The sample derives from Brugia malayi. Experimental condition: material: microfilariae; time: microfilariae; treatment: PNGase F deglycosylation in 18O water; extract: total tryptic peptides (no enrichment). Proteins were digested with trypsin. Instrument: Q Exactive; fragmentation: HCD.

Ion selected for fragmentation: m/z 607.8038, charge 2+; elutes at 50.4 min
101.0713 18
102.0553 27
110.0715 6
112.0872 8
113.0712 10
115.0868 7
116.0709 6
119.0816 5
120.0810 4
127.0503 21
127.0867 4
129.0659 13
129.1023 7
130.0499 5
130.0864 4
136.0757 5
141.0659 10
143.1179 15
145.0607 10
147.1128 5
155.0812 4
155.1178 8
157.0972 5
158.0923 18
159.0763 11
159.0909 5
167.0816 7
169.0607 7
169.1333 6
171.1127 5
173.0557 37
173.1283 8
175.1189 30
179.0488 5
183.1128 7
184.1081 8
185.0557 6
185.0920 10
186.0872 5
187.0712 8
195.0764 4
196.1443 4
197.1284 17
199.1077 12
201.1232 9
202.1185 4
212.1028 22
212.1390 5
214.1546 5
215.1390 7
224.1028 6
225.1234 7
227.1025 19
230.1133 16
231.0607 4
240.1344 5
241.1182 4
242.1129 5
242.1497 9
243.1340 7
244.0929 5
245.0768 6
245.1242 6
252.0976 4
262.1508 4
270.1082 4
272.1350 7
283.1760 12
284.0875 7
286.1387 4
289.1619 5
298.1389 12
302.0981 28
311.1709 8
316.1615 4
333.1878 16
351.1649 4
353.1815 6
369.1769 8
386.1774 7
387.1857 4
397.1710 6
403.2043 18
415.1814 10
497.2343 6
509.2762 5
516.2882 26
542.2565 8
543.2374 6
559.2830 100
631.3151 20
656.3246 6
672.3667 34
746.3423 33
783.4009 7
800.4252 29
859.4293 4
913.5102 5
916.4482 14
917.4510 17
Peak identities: y_1 175.1189; y_2 262.1508; y_3 333.1878; y_5 559.2830; y_6 672.3667; y_7 800.4252; y_8 913.5102; b_2 173.0557; b_3 302.0981; b_4 415.1814; b_5 543.2374; b_6 656.3246; y_1-NH3 158.0923; y_2-NH3 245.1242; y_3-NH3 316.1615; y_5-NH3 542.2565; y_7-NH3 783.4009; b_3-H2O 284.0875; b_4-H2O 397.1710; a_2 145.0607; a_4 387.1857; internal PEA 298.1389; immonium Q 101.0713; immonium E 102.0553; immonium R-NH3 112.0872
Interpretation: GDELQIPEASR [almost certain]
Modified residues: none
Calculated monoisotopic mass: 1213.5939 Da
Precursor error: -0.7 ppm
Source protein: Haloacid dehalogenase-like hydrolase domain-containing protein 2 (Bm4901, A0A0H5S4Y8)
Position in protein: 233-243
Taxon: Brugia malayi
Precursor neutral mass: 1213.593 Da
Residues the ladder does not order: G1-D2, P7-E8